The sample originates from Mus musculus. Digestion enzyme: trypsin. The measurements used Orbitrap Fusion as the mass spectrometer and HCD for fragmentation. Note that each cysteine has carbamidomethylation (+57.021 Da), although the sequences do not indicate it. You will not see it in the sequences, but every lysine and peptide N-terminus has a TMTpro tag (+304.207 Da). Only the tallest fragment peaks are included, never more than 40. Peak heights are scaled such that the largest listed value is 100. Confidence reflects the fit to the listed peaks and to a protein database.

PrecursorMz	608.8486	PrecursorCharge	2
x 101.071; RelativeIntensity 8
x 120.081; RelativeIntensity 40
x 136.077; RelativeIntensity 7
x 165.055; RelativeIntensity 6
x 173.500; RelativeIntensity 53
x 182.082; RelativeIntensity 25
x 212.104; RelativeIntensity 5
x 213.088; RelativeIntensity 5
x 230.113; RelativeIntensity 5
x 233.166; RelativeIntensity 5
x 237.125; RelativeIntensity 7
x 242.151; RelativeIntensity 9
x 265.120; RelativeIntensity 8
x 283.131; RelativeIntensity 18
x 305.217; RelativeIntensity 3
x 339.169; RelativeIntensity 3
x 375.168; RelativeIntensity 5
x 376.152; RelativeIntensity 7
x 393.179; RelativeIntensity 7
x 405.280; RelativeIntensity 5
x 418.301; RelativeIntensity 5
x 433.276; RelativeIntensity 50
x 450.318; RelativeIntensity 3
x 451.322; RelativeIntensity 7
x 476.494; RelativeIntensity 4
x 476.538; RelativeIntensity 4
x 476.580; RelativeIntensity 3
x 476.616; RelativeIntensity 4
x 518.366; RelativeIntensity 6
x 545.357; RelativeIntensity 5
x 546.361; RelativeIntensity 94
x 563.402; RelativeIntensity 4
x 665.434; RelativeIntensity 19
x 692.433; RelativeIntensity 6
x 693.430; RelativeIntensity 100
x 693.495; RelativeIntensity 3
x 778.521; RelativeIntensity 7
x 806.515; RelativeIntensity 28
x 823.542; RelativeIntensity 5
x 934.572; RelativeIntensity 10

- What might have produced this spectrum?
  QLFLQTY
Posterior probability: 0.99

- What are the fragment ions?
  Q immonium (101.071); F immonium (120.081); Y immonium (136.077); y1 (182.082); internal QT-18 (212.104); internal QT (230.113); internal LQ (242.151); y2-18 (265.120); y2 (283.131); tag ion (305.217); y3-18 (393.179); a1 (405.280); b1 (433.276); a2 (518.366); b2 (546.361); a3 (665.434); b3 (693.430); a4 (778.521); b4 (806.515); b5 (934.572)

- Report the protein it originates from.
  Coatomer subunit alpha (Copa, Q8CIE6), residues 957 to 963.

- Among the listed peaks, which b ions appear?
  b1, b2, b3, b4 and b5.

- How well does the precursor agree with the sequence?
  Theory gives m/z 608.8485; the error is then +0.2 ppm.